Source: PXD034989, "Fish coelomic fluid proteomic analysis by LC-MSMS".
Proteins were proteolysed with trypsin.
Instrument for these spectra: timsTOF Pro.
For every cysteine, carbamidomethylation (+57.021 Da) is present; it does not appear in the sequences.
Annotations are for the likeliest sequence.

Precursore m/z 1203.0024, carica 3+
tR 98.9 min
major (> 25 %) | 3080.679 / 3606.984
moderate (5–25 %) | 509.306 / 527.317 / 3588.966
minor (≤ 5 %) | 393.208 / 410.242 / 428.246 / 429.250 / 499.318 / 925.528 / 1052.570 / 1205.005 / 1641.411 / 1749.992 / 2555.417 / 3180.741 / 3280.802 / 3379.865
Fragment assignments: y16 at 1749.992 | y23 at 2555.417 | y29 at 3080.679 | y31 at 3280.802 | y32 at 3379.865 | b4 at 428.246 | b5 at 527.317 | b11 at 1052.570 | y3-H2O at 393.208 | b4-H2O at 410.242 | b5-H2O at 509.306 | precursor at 3606.984
Peptide call: QVVTVPGNSAVPVYFTVVPLVIGNIPIHVDAYTK [tentative, 60%]